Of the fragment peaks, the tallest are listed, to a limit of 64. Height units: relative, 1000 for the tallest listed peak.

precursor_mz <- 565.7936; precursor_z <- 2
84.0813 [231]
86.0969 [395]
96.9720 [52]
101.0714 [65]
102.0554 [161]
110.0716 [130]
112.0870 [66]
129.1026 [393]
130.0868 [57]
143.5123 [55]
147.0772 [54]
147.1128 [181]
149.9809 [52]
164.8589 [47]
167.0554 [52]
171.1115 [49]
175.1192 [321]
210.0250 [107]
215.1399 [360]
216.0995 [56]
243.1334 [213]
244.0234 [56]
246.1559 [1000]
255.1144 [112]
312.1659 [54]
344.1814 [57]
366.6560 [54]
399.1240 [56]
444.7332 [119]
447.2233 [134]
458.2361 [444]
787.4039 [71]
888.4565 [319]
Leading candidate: LETNSKPDAR (0.98)
Formula: C46H79N15O18 | Theoretical neutral mass: 1129.5728 Da | Precursor mass error: -0.1 ppm | Taxon: Saccharomyces cerevisiae
Annotated peaks: 84.08: Imm-K-NH3; 86.10: Imm-L/I; 102.06: Imm-E; 112.09: Imm-R-NH3; 175.12: y1+; 215.14: a2+; 216.10: int TN; 243.13: b2+; 246.16: y2+; 344.18: b3+; 444.73: y8++; 458.24: y4+; 787.40: y7+; 888.46: y8+

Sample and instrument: The study covers Chlamydomonas reinhardtii and Saccharomyces cerevisiae. Recorded for this sample: material: cell lysate; medium: full medium with 2% glucose; extract: GFP-Trap co-immunoprecipitation, on-bead tryptic digest. Cleaved with trypsin. Spectra from Q Exactive HF. The software merged each recognised isotope cluster into one peak at charge 1.